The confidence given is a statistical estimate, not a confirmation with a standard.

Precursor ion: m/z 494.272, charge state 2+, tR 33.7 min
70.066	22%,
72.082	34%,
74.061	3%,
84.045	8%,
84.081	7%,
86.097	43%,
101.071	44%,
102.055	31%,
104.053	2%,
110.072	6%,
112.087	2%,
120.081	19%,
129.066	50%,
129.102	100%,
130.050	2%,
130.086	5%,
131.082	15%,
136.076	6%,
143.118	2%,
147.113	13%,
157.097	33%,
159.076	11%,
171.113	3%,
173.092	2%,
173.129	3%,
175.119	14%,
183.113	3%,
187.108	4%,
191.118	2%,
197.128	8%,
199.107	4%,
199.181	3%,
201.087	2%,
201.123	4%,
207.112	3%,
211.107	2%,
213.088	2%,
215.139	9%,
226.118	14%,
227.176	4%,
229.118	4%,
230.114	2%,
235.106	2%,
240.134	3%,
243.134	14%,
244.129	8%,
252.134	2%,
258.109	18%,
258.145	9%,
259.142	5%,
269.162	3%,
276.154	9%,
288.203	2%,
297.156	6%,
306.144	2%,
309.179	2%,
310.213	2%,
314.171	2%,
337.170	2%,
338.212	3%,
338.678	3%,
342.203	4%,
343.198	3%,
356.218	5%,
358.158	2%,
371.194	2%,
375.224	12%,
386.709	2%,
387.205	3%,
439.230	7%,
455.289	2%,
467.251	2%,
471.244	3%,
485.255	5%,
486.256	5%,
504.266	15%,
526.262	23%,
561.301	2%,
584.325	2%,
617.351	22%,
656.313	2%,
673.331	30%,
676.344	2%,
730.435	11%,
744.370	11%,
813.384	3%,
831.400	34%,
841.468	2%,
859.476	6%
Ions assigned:
| m/z | ion |
|---|---|
| 147.113 | y(1) |
| 276.154 | y(2) |
| 375.224 | y(3) |
| 504.266 | y(4) |
| 617.351 | y(5) |
| 309.179 | y(5)++ |
| 730.435 | y(6) |
| 859.476 | y(7) |
| 129.066 | b(2) |
| 258.109 | b(3) |
| 371.194 | b(4) |
| 129.102 | y(1)-H2O |
| 130.086 | y(1)-NH3 |
| 258.145 | y(2)-H2O |
| 486.256 | y(4)-H2O |
| 841.468 | y(7)-H2O |
| 101.071 | a(2) |
| 230.114 | a(3) |
| 343.198 | a(4) |
| 314.171 | internal-AEI |
| 342.203 | internal-IEV |
| 356.218 | internal-EII |
| 455.289 | internal-IIEV |
| 471.244 | internal-IEVE |
| 72.082 | immonium V |
| 84.045 | immonium E-H2O |
| 84.081 | immonium K-NH3 |
| 86.097 | immonium L/I |
| 102.055 | immonium E |
Candidate: GAEIIEVEK
Estimated probability: 99%
Mods: none
Chemical formula: C43H74N10O16
Share of listed intensity explained: 54%
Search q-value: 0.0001
Precursor neutral mass: 986.529 Da
Further peaks fit a co-eluting peptide: GVSAFSYTR, charge 2, m/z 494.25; its peaks: b(2) 157.097, y(1) 175.119, b(3) 244.129, y(3) 439.230, y(4) 526.262, y(5) 673.331, y(6) 744.370, y(7) 831.400

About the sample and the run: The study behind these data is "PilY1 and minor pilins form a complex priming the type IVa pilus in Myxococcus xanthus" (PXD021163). Species of origin: Myxococcus xanthus DK 1622. Sample details: strain: DK1622 derivative. The digestion used trypsin. MS/MS acquired on Q Exactive.